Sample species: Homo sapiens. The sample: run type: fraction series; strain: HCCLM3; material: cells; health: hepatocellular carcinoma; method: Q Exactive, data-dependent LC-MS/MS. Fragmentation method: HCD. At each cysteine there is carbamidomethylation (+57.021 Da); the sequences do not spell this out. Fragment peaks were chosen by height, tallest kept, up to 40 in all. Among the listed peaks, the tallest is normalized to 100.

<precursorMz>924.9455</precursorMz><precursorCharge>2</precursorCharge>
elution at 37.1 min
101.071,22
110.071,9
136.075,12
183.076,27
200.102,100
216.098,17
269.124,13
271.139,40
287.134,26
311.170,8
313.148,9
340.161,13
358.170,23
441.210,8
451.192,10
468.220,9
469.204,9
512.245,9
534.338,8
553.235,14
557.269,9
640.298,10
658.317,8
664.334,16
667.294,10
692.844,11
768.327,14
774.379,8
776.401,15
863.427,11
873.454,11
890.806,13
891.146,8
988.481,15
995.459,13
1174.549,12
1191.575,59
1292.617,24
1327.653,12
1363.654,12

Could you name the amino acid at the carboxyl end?
That is phenylalanine (F).

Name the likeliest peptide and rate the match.
AQASQATPVNLTNHSYF (99%)

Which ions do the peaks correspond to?
553.235 = y4 | 667.294 = y5 | 768.327 = y6 | 995.459 = y8 | 1191.575 = y10 | 1292.617 = y11 | 1363.654 = y12 | 200.102 = b2 | 271.139 = b3 | 358.170 = b4 | 557.269 = b6 | 658.317 = b7 | 1174.549 = y10-NH3 | 183.076 = b2-NH3 | 340.161 = b4-H2O | 468.220 = b5-H2O | 469.204 = b5-NH3 | 640.298 = b7-H2O | 216.098 = SQ internal | 269.124 = QAS-H2O internal | 287.134 = QAS internal | 311.170 = PVN internal | 101.071 = imm(Q) | 110.071 = imm(H) | 136.075 = imm(Y)
Probably mixed in: ESSYGPEIDSHDFVLR [z=2] - 534.338 = y4 | 873.454 = y7 | 988.481 = y8 | 1327.653 = y11